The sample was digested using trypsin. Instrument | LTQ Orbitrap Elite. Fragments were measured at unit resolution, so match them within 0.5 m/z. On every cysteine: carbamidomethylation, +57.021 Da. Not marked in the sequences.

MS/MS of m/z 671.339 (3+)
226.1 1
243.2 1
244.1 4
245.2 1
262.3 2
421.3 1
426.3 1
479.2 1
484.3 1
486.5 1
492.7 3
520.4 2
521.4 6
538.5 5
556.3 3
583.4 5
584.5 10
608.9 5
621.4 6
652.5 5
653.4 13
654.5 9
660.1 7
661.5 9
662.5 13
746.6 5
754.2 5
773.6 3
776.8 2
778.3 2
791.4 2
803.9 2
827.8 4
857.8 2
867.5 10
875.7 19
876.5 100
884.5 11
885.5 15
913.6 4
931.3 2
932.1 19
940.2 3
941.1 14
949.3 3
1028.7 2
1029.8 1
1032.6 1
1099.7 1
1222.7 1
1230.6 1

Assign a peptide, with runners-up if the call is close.
K(+4.03)EPFFHGHDNYDQLVR(+6.02)
Confidence: confident

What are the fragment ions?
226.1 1 ?
243.2 1 ?
244.1 4 b2-H2O
245.2 1 ?
262.3 2 ?
421.3 1 ?
426.3 1 ?
479.2 1 ?
484.3 1 ?
486.5 1 ?
492.7 3 ?
520.4 2 ?
521.4 6 y4
538.5 5 ?
556.3 3 ?
583.4 5 y9++
584.5 10 y14+++
608.9 5 ?
621.4 6 ?
652.5 5 ?
653.4 13 b5
654.5 9 ?
660.1 7 ?
661.5 9 ?
662.5 13 ?
746.6 5 b12++
754.2 5 y12++
773.6 3 ?
776.8 2 ?
778.3 2 ?
791.4 2 ?
803.9 2 ?
827.8 4 y13++
857.8 2 ?
867.5 10 ?
875.7 19 y14++
876.5 100 ?
884.5 11 ?
885.5 15 ?
913.6 4 y7
931.3 2 ?
932.1 19 ?
940.2 3 ?
941.1 14 ?
949.3 3 ?
1028.7 2 y8
1029.8 1 y8 13C
1032.6 1 ?
1099.7 1 ?
1222.7 1 y10
1230.6 1 ?

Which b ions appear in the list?
b5 and b12.

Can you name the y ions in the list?
y4, y7, y8, y9, y10, y12, y13 and y14.

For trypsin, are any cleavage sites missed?
None present.

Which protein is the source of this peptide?
Casein kinase II subunit alpha (CSNK2A1, P68400), residues 229 to 244.